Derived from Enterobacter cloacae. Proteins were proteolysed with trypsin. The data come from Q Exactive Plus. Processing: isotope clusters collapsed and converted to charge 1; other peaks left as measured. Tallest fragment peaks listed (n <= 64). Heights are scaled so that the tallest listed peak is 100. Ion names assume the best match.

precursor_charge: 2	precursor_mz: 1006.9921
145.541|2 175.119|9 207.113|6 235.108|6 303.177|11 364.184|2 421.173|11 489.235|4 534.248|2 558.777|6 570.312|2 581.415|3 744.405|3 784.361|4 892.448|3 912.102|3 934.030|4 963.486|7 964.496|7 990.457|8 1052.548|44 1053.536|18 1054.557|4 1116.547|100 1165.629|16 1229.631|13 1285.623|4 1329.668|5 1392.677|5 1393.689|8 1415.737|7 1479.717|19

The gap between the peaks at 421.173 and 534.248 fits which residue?
The residue matching the gap of 113.075 is leucine or isoleucine (L/I), residue mass 113.084.

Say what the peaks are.
175.119 y1 +R
303.177 y2 +Q
744.405 y6
1116.547 y9 +PQM(ox)
558.777 y9++
1229.631 y10 +L
1392.677 y11 +Y
1479.717 y12 +S
235.108 b2 +YA
421.173 b4 +AD
534.248 b5 +L
784.361 b7 +SY
1052.548 y9-CH4SO
1165.629 y10-CH4SO
1415.737 y12-CH4SO
207.113 a2
1393.689 y11 iso1

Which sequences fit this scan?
{"YAADLSYLPQM(ox)QALEQR": 0.99}

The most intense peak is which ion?
m/z 1116.547 corresponds to y9, i.e. the last 9 residues (PQMQALEQR), charge 1+.